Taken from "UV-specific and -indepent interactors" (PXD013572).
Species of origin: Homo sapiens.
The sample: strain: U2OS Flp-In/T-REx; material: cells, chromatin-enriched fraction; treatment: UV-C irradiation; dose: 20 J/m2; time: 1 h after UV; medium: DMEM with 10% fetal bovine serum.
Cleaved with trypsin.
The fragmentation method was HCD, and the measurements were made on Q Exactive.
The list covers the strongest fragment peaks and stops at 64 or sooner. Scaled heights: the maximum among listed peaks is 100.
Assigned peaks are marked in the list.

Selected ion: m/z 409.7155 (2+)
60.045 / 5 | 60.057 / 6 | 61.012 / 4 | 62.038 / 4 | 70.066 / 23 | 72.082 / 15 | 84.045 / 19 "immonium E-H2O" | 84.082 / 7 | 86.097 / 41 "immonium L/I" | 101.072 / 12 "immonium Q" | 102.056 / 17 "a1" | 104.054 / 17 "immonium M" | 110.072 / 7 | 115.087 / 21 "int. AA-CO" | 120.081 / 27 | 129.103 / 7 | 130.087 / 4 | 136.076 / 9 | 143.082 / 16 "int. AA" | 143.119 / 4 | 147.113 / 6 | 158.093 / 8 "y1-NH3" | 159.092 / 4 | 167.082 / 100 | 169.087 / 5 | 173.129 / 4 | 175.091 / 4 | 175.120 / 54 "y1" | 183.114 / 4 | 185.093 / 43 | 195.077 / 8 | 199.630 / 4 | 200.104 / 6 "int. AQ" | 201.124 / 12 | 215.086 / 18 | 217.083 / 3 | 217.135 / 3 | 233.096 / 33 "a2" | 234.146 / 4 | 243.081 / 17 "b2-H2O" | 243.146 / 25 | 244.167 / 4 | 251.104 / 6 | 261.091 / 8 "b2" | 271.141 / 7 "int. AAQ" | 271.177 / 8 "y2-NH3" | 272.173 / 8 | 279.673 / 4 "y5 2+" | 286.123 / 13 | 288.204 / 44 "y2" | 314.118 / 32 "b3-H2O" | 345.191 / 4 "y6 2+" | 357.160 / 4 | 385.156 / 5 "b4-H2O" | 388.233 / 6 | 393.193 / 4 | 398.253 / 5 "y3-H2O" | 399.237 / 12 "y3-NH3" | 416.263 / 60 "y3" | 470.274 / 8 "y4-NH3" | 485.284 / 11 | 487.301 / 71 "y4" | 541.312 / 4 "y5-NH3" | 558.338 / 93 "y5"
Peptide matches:
1. EMAAQIR (confidence 98%)
Molecular formula: C33H59N11O11S
Calculated monoisotopic mass: 817.4116 Da
Precursor mass error: +5.9 ppm
Explained intensity: 60%
Cleavages seen: 6 of 6
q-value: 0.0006
Measured neutral mass: 817.416 Da